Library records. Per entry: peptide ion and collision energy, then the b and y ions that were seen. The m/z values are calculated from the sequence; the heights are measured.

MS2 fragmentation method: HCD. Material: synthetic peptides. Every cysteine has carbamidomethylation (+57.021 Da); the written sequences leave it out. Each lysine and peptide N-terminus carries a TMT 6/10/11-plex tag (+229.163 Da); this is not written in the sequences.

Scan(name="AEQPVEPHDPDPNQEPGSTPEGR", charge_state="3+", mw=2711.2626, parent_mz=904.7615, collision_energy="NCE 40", peaks=[
    (558.308,1.00,"b3"),
    (800.390,0.62,"y8"),
    (883.472,0.59,"b6"),
    (1268.587,0.55,"y12"),
    (430.250,0.38,"b2"),
    (754.430,0.34,"b5"),
    (1269.583,0.22,"b22(2+)"),
    (232.140,0.17,"y2"),
    (559.296,0.17,"b8(2+)"),
    (655.361,0.17,"b4"),
    (458.236,0.13,"y4"),
    (301.207,0.12,"b1"),
    (1480.666,0.09,"y14"),
    (175.119,0.08,"y1"),
    (929.432,0.07,"y9"),
    (1057.491,0.06,"y10"),
    (616.809,0.05,"b9(2+)"),
    (703.337,0.05,"y7"),
    (1171.534,0.04,"y11"),
    (1232.611,0.04,"b9"),
    (646.315,0.03,"y6"),
    (722.849,0.03,"b11(2+)"),
    (980.525,0.02,"b7"),
    (1117.584,0.02,"b8"),
    (361.183,0.01,"y3"),
    (1595.693,0.01,"y15")
])

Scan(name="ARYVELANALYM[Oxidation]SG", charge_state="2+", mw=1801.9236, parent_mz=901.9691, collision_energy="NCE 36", peaks=[
    (609.346,1.00,"b9(2+)"),
    (573.827,0.85,"b8(2+)"),
    (665.888,0.51,"b10(2+)"),
    (747.419,0.14,"b11(2+)"),
    (1217.684,0.14,"b9"),
    (516.806,0.12,"b7(2+)"),
    (310.107,0.11,"y3"),
    (1330.768,0.09,"b10"),
    (848.483,0.08,"b5"),
    (1146.647,0.08,"b8"),
    (301.207,0.04,"b1"),
    (961.567,0.04,"b6"),
    (1032.604,0.04,"b7"),
    (163.071,0.03,"y2"),
    (457.308,0.03,"b2"),
    (473.170,0.03,"y4"),
    (820.937,0.03,"b12(2+)"),
    (719.440,0.02,"b4")
])

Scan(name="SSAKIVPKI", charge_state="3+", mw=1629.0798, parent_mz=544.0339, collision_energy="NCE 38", peaks=[
    (522.845,1.00,"b6(2+)"),
    (586.413,0.92,"y3"),
    (473.310,0.62,"b5(2+)"),
    (416.768,0.25,"b4(2+)"),
    (685.481,0.15,"y4"),
    (657.450,0.12,"y8(2+)"),
    (1044.682,0.12,"b6"),
    (317.202,0.10,"b1"),
    (489.360,0.06,"y2"),
    (578.415,0.06,"y6(2+)"),
    (613.934,0.06,"y7(2+)"),
    (945.613,0.06,"b5"),
    (404.234,0.05,"b2"),
    (475.271,0.05,"b3"),
    (798.565,0.04,"y5"),
    (832.529,0.04,"b4"),
    (293.710,0.02,"y3(2+)"),
    (571.371,0.02,"b7(2+)")
])

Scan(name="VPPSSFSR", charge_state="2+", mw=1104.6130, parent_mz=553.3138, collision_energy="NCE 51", peaks=[
    (329.239,1.00,"b1"),
    (175.119,0.93,"y1"),
    (777.389,0.35,"y7"),
    (680.336,0.33,"y6"),
    (583.283,0.21,"y5"),
    (262.151,0.16,"y2"),
    (496.251,0.13,"y4"),
    (409.219,0.09,"y3"),
    (426.291,0.05,"b2"),
    (610.376,0.05,"b4"),
    (697.408,0.03,"b5")
])

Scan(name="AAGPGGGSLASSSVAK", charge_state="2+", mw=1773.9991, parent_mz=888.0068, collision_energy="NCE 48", peaks=[
    (301.207,1.00,"b1"),
    (372.244,0.60,"b2"),
    (429.266,0.46,"b3"),
    (376.276,0.33,"y1"),
    (447.313,0.27,"y2"),
    (784.415,0.23,"b8"),
    (583.340,0.12,"b5"),
    (697.383,0.11,"b7"),
    (640.362,0.09,"b6"),
    (897.499,0.08,"b9"),
    (546.381,0.07,"y3"),
    (633.413,0.06,"y4"),
    (807.477,0.05,"y6"),
    (720.445,0.04,"y5"),
    (878.514,0.03,"y7"),
    (968.536,0.03,"b10"),
    (1055.568,0.02,"b11")
])

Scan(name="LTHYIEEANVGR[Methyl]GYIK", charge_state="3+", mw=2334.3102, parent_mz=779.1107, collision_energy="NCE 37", peaks=[
    (343.254,1.00,"b1"),
    (376.276,0.36,"y1"),
    (709.445,0.32,"y4"),
    (581.361,0.31,"b3"),
    (444.302,0.30,"b2"),
    (610.869,0.26,"y9(2+)"),
    (877.986,0.25,"y13(2+)"),
    (997.039,0.25,"y15(2+)"),
    (558.300,0.24,"b7(2+)"),
    (946.515,0.22,"y14(2+)"),
    (744.424,0.21,"b4"),
    (796.454,0.20,"y12(2+)"),
    (493.779,0.17,"b6(2+)"),
    (593.819,0.16,"b8(2+)"),
    (372.716,0.15,"b4(2+)"),
    (739.912,0.15,"y11(2+)"),
    (650.840,0.14,"b9(2+)"),
    (675.391,0.13,"y10(2+)"),
    (489.360,0.11,"y2"),
    (986.551,0.11,"b6"),
    (857.508,0.09,"b5"),
    (652.423,0.08,"y3"),
    (980.528,0.08,"b15(2+)"),
    (1115.593,0.08,"b7"),
    (429.258,0.07,"b5(2+)"),
    (936.583,0.06,"y6"),
    (291.184,0.05,"b3(2+)")
])

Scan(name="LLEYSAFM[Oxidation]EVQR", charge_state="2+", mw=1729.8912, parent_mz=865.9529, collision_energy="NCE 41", peaks=[
    (343.254,1.00,"b1"),
    (585.381,0.77,"b3"),
    (175.119,0.64,"y1"),
    (456.338,0.49,"b2"),
    (906.513,0.46,"b6"),
    (835.476,0.43,"b5"),
    (402.246,0.33,"y3"),
    (748.444,0.32,"b4"),
    (1053.582,0.17,"b7"),
    (531.289,0.16,"y4"),
    (303.178,0.12,"y2")
])

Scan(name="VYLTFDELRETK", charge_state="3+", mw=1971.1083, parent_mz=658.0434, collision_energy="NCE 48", peaks=[
    (329.239,1.00,"b1"),
    (492.302,0.62,"b2"),
    (376.276,0.33,"y1"),
    (477.323,0.28,"y2"),
    (605.386,0.28,"b3"),
    (606.366,0.23,"y3"),
    (438.279,0.16,"y5(2+)"),
    (706.434,0.16,"b4"),
    (968.529,0.12,"b6"),
    (502.801,0.09,"y6(2+)"),
    (381.737,0.03,"y4(2+)"),
    (1004.594,0.03,"y6"),
    (1097.572,0.03,"b7"),
    (684.372,0.02,"y9(2+)"),
    (853.502,0.02,"b5"),
    (875.551,0.01,"y5"),
    (1266.689,0.01,"y8"),
    (1367.737,0.01,"y9")
])

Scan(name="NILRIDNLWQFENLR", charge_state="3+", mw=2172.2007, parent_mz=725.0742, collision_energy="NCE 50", peaks=[
    (344.213,1.00,"b1"),
    (457.297,0.96,"b2"),
    (175.119,0.90,"y1"),
    (477.800,0.54,"b6(2+)"),
    (534.822,0.40,"b7(2+)"),
    (570.381,0.37,"b3"),
    (402.246,0.23,"y3"),
    (363.745,0.17,"b4(2+)"),
    (288.203,0.14,"y2"),
    (678.357,0.13,"y5"),
    (954.593,0.13,"b6"),
    (591.364,0.11,"b8(2+)"),
    (806.416,0.09,"y6"),
    (992.495,0.09,"y7"),
    (1068.636,0.08,"b7"),
    (531.289,0.07,"y4"),
    (726.482,0.06,"b4"),
    (1219.622,0.05,"y9"),
    (748.433,0.03,"b10(2+)"),
    (1105.579,0.03,"y8")
])

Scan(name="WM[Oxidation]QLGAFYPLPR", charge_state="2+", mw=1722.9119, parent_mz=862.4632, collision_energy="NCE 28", peaks=[
    (416.250,1.00,"b1"),
    (482.309,0.76,"y4"),
    (920.499,0.71,"y8"),
    (272.172,0.62,"y2"),
    (1242.618,0.54,"b8"),
    (804.428,0.38,"b4"),
    (1079.555,0.35,"b7"),
    (563.285,0.34,"b2"),
    (645.372,0.34,"y5"),
    (792.440,0.32,"y6"),
    (1033.583,0.30,"y9"),
    (1161.641,0.28,"y10"),
    (1308.677,0.27,"y11"),
    (691.344,0.25,"b3"),
    (932.486,0.25,"b6"),
    (175.119,0.22,"y1"),
    (1452.755,0.20,"b10")
])

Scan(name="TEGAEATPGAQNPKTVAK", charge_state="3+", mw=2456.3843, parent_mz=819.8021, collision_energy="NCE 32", peaks=[
    (551.373,1.00,"y6(2+)"),
    (784.980,0.86,"y11(2+)"),
    (889.446,0.43,"b7"),
    (447.313,0.29,"y2"),
    (460.260,0.29,"b2"),
    (608.395,0.29,"y7(2+)"),
    (717.362,0.29,"b5"),
    (788.399,0.29,"b6"),
    (331.218,0.14,"b1"),
    (376.276,0.14,"y1"),
    (647.429,0.14,"y4"),
    (835.504,0.14,"y12(2+)"),
    (1101.740,0.14,"y6")
])